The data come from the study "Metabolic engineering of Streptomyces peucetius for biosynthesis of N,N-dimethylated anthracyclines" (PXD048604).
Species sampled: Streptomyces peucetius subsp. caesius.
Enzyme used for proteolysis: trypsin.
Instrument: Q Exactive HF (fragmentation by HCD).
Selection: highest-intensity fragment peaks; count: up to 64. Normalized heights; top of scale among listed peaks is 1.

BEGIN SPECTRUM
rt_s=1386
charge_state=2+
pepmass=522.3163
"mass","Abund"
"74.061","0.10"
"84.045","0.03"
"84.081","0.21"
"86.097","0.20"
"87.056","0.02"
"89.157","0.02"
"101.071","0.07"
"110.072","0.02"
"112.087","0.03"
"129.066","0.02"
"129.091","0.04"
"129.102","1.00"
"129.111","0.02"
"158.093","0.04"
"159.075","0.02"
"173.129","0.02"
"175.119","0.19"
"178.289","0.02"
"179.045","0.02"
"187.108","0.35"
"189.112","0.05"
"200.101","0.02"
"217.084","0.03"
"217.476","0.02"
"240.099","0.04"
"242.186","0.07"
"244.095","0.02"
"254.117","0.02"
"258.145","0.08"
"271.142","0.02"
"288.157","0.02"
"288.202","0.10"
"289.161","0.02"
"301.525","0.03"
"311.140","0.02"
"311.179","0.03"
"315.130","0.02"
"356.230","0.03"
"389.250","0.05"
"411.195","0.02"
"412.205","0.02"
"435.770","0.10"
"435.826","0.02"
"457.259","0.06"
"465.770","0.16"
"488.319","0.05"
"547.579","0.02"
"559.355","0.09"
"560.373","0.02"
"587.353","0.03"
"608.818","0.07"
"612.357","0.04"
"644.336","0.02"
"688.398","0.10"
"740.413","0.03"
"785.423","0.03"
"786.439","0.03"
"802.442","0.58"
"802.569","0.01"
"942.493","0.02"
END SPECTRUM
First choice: IKNEAVTIR
How sure: 99%
Mods: none | Precursor error: +4.4 ppm | Intensity explained: 46% | Cleavages seen: 8 of 8 | Precursor neutral mass: 1042.618 Da
Peaks accounted for: 175.12: y1, 288.20: y2, 389.25: y3, 488.32: y4, 559.36: y5, 688.40: y6, 802.44: y7, 465.77: y8(2+), 242.19: b2, 356.23: b3, 158.09: y1-17, 457.26: y8-17(2+), 315.13: NEA internal, 74.06: imm. T, 84.05: imm. E-18, 84.08: imm. K-17, 86.10: imm. L/I, 87.06: imm. N, 112.09: imm. R-17